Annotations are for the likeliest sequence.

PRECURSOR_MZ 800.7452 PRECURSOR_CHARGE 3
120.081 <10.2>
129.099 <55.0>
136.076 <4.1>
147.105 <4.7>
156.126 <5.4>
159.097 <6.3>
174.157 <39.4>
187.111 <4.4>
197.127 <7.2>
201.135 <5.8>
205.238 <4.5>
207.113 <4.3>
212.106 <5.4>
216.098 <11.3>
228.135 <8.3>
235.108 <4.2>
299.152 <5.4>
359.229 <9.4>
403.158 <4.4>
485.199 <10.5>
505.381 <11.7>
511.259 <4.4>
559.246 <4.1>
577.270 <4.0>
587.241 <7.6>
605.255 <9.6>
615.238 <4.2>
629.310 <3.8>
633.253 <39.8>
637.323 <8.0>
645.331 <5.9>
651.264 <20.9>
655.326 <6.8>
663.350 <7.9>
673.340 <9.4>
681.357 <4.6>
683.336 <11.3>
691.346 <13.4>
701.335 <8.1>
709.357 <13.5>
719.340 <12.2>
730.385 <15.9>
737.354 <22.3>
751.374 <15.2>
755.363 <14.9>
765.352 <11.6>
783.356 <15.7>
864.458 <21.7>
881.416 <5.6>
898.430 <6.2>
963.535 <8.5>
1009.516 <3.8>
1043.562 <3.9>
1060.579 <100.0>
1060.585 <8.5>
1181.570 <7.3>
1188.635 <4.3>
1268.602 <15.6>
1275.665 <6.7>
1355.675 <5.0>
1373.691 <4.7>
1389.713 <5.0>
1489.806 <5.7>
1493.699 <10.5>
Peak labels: [(637.323, "y(5)"), (751.374, "y(6)"), (864.458, "y(7)"), (963.535, "y(8)"), (1060.579, "y(9)"), (1188.635, "y(10)"), (1275.665, "y(11)"), (1389.713, "y(12)"), (216.098, "b(2)"), (898.430, "b(9)"), (1043.562, "y(9)-NH3"), (485.199, "int PNSAD"), (136.076, "Y immonium")]
Possible identities:
1. TNPNSADVVLNSQPVLNYDALR | probable, 90%
Molecular formula: C103H166N30O36
Calculated mass: 2399.2081 Da
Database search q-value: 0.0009
Measured neutral mass: 2399.214 Da
Termini: one end was not made by the enzyme
Order not shown by the fragments: T1-N2, P3-V9, Y18-R22

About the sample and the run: Protease for the digest: trypsin.